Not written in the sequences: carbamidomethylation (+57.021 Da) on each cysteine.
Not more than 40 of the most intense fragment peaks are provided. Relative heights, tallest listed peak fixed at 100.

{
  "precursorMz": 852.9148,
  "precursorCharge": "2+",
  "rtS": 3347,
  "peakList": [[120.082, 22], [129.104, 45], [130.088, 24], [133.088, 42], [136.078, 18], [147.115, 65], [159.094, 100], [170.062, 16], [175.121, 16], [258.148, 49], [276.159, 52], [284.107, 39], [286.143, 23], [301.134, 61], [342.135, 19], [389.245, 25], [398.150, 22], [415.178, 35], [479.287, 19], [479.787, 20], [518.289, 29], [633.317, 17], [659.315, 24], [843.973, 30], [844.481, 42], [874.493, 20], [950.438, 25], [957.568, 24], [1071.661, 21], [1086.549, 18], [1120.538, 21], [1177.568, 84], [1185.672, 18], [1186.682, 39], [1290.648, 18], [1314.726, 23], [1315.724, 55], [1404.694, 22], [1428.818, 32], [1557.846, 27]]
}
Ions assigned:
- y1 +K, 147.115
- y5, 659.315
- y7 +YQ, 950.438
- y9 +GL, 1120.538
- y10 +G, 1177.568
- y11 +L, 1290.648
- y12 +N, 1404.694
- b2 +WN, 301.134
- b3 +N, 415.178
- y1-H2O, 129.104
- y1-NH3, 130.088
- b2-NH3, 284.107
- b3-NH3, 398.150
- imm. F, 120.082
- imm. Y, 136.078
- imm. W, 159.094
Top candidate: WNNLGGLYQSFYDK [99%]
Mods: none | Chemical formula: C80H109N19O23 | Monoisotopic mass: 1703.7944 Da | Share of listed intensity explained: 48% | Precursor neutral mass: 1703.815 Da
Further peaks fit a co-eluting peptide: RNPYSIILLDEIEK (2+, m/z 851.98): y2 276.159, y3 389.245, y4 518.289, y5 633.317, b7 844.481, b8 957.568, b10 1185.672, b11 1314.726

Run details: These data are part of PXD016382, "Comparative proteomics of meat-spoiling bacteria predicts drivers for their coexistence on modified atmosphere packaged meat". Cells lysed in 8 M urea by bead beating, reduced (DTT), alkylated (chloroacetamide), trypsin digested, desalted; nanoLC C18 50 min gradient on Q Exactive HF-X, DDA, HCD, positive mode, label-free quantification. Conditions of this sample: material: bacterial cells; medium: meat simulation medium; time: exponential growth phase. Digestion protease: trypsin. MS/MS on Q Exactive HF-X, fragmentation by HCD.